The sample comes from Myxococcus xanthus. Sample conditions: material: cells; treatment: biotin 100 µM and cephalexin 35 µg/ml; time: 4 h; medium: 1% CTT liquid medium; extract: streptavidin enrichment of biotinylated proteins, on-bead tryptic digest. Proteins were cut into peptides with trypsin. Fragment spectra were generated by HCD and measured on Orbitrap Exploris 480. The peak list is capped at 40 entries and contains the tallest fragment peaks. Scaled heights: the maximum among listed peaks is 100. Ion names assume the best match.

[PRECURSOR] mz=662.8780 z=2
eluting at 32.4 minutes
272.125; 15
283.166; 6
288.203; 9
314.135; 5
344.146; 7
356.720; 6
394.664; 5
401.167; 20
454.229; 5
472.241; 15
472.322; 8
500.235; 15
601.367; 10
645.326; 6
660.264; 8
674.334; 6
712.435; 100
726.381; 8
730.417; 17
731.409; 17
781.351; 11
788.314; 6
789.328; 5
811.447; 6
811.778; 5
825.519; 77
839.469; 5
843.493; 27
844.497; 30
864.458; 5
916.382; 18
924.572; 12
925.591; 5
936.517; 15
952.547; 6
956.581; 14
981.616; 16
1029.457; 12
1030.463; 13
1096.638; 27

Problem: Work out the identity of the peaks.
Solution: 288.203 [y2 +LR] | 712.435 [y6] | 356.720 [y6 2+] | 825.519 [y7 +L] | 981.616 [y9 +GV] | 1096.638 [y10 +D] | 344.146 [b3 +DLD] | 401.167 [b4 +G] | 500.235 [b5 +V] | 472.241 [a5] | 272.125 [int(DGV)]

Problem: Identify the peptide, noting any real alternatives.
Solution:
* DLDGVLPVEVLR | 0.99
Looks chimeric with: THEYEQQLIIEEAILR/3 at m/z 662.35, with 472.322 [y4] | 601.367 [y5] | 660.264 [b5] | 843.493 [y7] | 916.382 [b7] | 956.581 [y8] | 1029.457 [b8]